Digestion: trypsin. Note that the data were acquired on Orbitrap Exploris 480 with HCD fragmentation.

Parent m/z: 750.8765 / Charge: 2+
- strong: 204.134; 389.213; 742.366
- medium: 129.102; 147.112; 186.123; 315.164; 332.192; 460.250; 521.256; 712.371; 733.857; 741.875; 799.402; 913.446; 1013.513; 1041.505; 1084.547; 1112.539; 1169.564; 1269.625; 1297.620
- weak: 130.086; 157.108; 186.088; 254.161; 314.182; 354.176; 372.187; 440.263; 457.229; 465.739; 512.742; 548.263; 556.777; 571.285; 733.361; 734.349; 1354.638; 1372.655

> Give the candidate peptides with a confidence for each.
* RPSVGSQSNQAGQGK: 99%

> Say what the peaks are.
147.112 = y1+, 204.134 = y2+, 332.192 = y3+, 389.213 = y4+, 460.250 = y5+, 254.161 = b2+, 440.263 = b4+, 712.371 = b7+, 799.402 = b8+, 913.446 = b9+, 457.229 = b9++, 1041.505 = b10+, 521.256 = b10++, 1112.539 = b11+, 556.777 = b11++, 1169.564 = b12+, 1297.620 = b13+, 1354.638 = b14+, 129.102 = y1-H2O+, 130.086 = y1-NH3+, 186.123 = y2-H2O+, 314.182 = y3-H2O+, 315.164 = y3-NH3+, 372.187 = y4-NH3+, 571.285 = y6-NH3+, 512.742 = b10-NH3++, 548.263 = b11-NH3++, 1013.513 = a10+, 1084.547 = a11+, 1269.625 = a13+, 741.875 = prec-H2O++, 742.366 = prec-NH3++, 186.088 = GQ internal

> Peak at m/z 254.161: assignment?
m/z 254.161, ion b2+, the first 2 residues (RP), charge 1+.

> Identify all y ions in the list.
y1, y2, y3, y4 and y5.